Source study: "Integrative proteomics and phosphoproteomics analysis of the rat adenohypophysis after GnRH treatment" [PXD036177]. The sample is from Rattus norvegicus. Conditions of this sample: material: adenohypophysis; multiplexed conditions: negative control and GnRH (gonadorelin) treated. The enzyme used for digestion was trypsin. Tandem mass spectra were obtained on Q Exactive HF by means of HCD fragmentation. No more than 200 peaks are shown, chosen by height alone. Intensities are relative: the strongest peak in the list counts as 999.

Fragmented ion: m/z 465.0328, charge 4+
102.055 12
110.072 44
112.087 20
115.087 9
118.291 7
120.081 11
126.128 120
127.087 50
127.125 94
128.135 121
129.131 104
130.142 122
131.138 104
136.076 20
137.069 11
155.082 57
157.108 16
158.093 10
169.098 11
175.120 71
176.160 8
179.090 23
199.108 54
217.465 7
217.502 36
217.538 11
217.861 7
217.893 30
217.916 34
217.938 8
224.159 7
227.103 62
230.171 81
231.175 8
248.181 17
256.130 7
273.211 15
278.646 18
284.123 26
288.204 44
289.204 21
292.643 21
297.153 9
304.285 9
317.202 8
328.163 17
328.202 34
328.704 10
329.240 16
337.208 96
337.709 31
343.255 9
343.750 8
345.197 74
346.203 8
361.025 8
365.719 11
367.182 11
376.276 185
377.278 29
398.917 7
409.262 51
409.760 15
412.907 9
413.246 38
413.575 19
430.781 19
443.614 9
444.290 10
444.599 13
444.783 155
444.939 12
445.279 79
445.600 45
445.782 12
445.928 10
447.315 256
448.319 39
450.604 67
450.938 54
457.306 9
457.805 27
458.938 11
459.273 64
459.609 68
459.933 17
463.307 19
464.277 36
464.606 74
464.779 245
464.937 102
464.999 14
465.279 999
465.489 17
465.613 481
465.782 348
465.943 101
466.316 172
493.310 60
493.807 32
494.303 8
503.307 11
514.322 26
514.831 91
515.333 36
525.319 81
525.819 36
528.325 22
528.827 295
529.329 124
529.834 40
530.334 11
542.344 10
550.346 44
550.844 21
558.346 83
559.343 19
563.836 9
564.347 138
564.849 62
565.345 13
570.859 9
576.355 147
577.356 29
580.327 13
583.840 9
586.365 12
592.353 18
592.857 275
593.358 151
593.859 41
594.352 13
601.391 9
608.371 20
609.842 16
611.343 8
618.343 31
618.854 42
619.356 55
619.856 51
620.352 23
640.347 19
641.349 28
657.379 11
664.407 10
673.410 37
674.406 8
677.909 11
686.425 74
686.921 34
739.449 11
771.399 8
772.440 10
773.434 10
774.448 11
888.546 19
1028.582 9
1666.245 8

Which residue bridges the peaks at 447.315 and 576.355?
Difference 129.040, in line with glutamate (E) (residue mass 129.043).

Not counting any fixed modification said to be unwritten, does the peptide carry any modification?
Yes, a TMT 6/10/11-plex tag on the N-terminus, a TMT 6/10/11-plex tag on K1 and a TMT 6/10/11-plex tag on K12.

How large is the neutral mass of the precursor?
Using (m/z − 1.00728) × 4, the mass is 1856.102 Da.

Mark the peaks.
528.827,b6++
592.857,b8++
447.315,y2
376.276,y1
444.783,b4++
593.358,b8++ M+1
576.355,y3
564.347,b7++
529.329,b6++ M+1
130.142,tag reporter
128.135,tag reporter
126.128,tag reporter
129.131,tag reporter
131.138,tag reporter
337.208,y4++
127.125,tag reporter
558.346,y3-H2O
230.171,cleaved tag
564.849,b7++ M+1
227.103,PE internal
493.310,b5++
155.082,GP internal
199.108,PE-CO internal
409.262,b3++
127.087,GP-CO internal
593.859,b8++ M+2
529.834,b6++ M+2
448.319,y2 M+1
673.410,y4
328.202,y4-H2O++
493.807,b5++ M+1
337.709,y4++ M+1
377.278,y1 M+1
577.356,y3 M+1
284.123,GPE internal
409.760,b3++ M+1
565.345,b7++ M+2
102.055,immonium E
530.334,b6++ M+3
365.719,y5++
169.098,AP internal
328.704,y4-H2O++ M+1
231.175,cleaved tag M+1
224.159,y2++

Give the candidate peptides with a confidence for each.
- [+229.1629]-K[+229.1629]TEAPAAGPEAK[+229.1629] [99%]